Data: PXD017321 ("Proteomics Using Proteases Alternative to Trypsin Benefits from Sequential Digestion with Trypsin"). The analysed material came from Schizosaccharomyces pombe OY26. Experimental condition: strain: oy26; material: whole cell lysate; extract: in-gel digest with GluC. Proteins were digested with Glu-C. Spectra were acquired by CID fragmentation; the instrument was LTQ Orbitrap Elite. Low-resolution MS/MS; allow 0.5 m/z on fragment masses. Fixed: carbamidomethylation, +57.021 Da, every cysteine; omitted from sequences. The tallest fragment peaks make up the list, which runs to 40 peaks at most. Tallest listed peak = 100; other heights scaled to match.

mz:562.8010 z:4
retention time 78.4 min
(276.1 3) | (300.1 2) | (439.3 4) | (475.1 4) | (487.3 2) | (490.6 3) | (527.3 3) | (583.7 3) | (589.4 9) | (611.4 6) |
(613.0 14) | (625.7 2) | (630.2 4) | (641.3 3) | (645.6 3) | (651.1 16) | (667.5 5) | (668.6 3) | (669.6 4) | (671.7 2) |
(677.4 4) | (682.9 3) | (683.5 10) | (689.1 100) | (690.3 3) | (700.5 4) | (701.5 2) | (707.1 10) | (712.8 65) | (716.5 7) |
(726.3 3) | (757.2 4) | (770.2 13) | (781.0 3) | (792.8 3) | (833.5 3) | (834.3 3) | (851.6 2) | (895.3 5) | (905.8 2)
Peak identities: y2 +KE at 276.1, y3 +Y at 439.3, y5 +DL at 667.5, y7 +AI at 851.6, y10^2 +IEK at 611.4, y15^3 at 589.4, y16^3 +A at 613.0, y17^3 +N at 651.1, y18^3 +N at 689.1, y19^3 +A at 712.8, b17^2 at 905.8, a7 at 683.5
Putative peptide: LANNAVKSNDIEKAIDLYKE
ID confidence: 0.99
Other possibilities: none
PTMs: none; Chemical formula: C98H162N26O34; Calculated mass: 2247.1747 Da; Error: +0.1 ppm; Explained intensity: 68%; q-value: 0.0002; Source protein: Probable 26S proteasome regulatory subunit rpn6 (rpn6, Q9P7S2); Species: Schizosaccharomyces pombe; Neutral mass: 2247.175 Da; Residues the ladder does not order: V6-D10, I11-K13, A14-I15, D16-L17, K19-E20